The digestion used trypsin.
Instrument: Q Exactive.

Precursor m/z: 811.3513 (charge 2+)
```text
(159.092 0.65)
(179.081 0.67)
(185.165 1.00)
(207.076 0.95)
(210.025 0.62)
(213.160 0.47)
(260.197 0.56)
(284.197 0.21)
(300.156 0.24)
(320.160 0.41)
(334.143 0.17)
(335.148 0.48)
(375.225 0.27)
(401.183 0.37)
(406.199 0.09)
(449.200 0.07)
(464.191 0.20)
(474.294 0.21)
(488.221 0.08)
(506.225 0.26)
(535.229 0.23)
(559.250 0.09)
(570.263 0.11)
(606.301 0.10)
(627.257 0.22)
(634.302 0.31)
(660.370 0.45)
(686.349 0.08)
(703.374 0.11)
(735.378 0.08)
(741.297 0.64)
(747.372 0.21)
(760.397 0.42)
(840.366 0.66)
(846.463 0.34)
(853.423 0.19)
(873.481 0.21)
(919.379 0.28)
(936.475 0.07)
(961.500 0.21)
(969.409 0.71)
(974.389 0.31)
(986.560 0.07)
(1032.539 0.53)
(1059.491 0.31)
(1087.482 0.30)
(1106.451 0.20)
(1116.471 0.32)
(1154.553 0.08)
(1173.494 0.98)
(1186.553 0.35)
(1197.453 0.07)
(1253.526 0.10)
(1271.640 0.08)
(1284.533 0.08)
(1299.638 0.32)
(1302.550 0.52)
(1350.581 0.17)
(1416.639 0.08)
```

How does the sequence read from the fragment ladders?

Precursor m/z = 811.3513, charge = 2+, neutral mass = 1620.688 Da.

Beginning at water plus a proton (19.018), read the y ions from the C-terminus:
y2 335.148: +316.130 = maybe C(+57.02) + R; order not shown
y3 464.191: +129.043 = E
y4 627.257: +163.066 = Y
y5 741.297: +114.040 = N
y6 840.366: +99.069 = V
y7 969.409: +129.043 = E
y8 1116.471: +147.062 = F
y9 1173.494: +57.023 = G
y10 1302.550: +129.056 = E
From the last y ion up to MH+: 319.15 = maybe R + Y; order not shown

b series from the N-terminal end, starting value H+ (1.007):
b1 207.076: +206.069 = Y with the terminal +43.01
b2 320.160: +113.084 = L/I
b3 449.200: +129.040 = E
b4 506.225: +57.025 = G

Together the steps give (carb)-YLEGFEVNYE[316.130 Da], with each open stretch written as its mass. I and L are not distinguished.

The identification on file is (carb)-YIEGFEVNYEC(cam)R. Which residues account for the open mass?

316.130: C(cam)R, 316.132 by calculation
The whole peptide comes to 1620.688 Da, against 1620.688 measured.

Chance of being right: 90%
Fragment matches: {"335.148": "y2 +C(cam)R", "464.191": "y3 +E", "627.257": "y4 +Y", "741.297": "y5 +N", "840.366": "y6 +V", "969.409": "y7 +E", "1116.471": "y8 +F", "1173.494": "y9 +G", "1302.550": "y10 +E", "207.076": "b1 +(carb)-Y", "320.160": "b2 +I", "449.200": "b3 +E", "506.225": "b4 +G", "1284.533": "y10-H2O", "179.081": "a1", "300.156": "internal IEG"}